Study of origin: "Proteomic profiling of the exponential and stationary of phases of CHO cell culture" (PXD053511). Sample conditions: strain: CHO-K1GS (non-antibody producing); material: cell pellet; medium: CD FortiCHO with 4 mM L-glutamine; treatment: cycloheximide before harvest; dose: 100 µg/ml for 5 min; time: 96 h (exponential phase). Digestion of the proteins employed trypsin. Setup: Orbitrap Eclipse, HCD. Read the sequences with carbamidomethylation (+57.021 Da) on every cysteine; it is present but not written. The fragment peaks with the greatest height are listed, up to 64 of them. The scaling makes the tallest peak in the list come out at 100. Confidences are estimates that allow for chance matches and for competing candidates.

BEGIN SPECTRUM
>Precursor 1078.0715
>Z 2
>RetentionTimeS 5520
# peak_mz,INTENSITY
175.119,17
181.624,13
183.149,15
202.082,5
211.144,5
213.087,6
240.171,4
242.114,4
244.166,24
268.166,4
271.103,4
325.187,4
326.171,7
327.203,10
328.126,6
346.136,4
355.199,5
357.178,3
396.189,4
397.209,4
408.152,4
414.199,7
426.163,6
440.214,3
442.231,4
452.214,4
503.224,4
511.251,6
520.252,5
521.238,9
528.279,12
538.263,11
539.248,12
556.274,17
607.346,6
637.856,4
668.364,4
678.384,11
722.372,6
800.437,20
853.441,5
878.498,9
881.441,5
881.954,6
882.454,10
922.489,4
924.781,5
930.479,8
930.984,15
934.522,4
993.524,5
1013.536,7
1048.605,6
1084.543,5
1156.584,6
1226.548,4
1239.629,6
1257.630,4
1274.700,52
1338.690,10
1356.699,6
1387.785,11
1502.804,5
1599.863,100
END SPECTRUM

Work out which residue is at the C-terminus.
K = lysine.

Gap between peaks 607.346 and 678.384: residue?
Taking the difference yields 71.038, in agreement with alanine (A), residue mass 71.037.

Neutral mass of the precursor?
Result 2154.128 Da; calc: (m/z − 1.00728) × 2.

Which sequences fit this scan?
1. NSSGPIPDLPEGITVAYTVPK (0.99)

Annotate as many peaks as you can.
int(PI-CO): 183.149
b2+: 202.082
int(PI): 211.144
int(PD): 213.087
int(SGP): 242.114
y2+: 244.166
int(GPI): 268.166
b3-H2O+: 271.103
int(IPD): 326.171
b4-H2O+: 328.126
b4+: 346.136
int(SGPI): 355.199
int(LPEG): 397.209
b5-NH3+: 426.163
a6+: 528.279
b6-H2O+: 538.263
b6-NH3+: 539.248
b6+: 556.274
y5+: 607.346
y12++: 637.856
y6+: 678.384
y15++: 800.437
a9+: 853.441
y8+: 878.498
b9+: 881.441
y10+: 1048.605
y12+: 1274.700
y13+: 1387.785
y14+: 1502.804
y15+: 1599.863

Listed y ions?
y2, y5, y6, y8, y10, y12, y13, y14 and y15.

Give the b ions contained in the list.
b2, b4, b6 and b9.

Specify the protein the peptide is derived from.
Ubiquitin-like modifier-activating enzyme 5 (Uba5, A0A8C2LQ16), residues 351 to 371 (not unique: other genes encoding it, 1).